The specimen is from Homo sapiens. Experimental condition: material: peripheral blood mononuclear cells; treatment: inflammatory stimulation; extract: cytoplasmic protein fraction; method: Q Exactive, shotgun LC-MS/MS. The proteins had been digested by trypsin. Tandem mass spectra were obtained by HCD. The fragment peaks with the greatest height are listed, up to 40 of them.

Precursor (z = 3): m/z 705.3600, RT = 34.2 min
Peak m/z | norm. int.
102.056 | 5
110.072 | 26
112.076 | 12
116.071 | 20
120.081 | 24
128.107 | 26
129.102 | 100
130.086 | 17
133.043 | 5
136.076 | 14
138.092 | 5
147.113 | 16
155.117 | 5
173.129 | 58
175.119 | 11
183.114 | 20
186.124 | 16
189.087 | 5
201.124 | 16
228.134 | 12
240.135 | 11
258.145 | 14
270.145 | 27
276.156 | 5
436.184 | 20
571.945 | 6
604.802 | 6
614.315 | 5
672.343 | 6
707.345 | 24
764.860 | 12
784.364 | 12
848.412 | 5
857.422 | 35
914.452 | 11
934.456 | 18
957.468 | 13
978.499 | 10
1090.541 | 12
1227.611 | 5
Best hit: VTSLGKDWHRPC[+57.0215]LKC[+57.0215]EK
Match probability: 0.99
Other candidates: nothing close
Modifications: carbamidomethylation on C12 and carbamidomethylation on C15
Theoretical neutral mass: 2113.0561 Da
Precursor mass error: +1.0 ppm
Share of listed intensity explained: 72%
Taxon: Homo sapiens
Measured neutral mass: 2113.058 Da
Marked peaks: 102.056 [Imm-E], 110.072 [Imm-H], 129.102 [y1-H2O], 130.086 [y1-NH3], 133.043 [Imm-C(cam)], 147.113 [y1], 173.129 [a2], 183.114 [b2-H2O], 186.124 [int(GK)], 189.087 [int(TS)], 201.124 [b2], 258.145 [y2-H2O], 270.145 [b3-H2O], 276.156 [y2], 436.184 [y3], 614.315 [y9^2+], 707.345 [y10^2+], 764.860 [y11^2+], 848.412 [y13-H2O^2+], 857.422 [y13^2+], 934.456 [y7], 957.468 [y15^2+], 1090.541 [y8], 1227.611 [y9]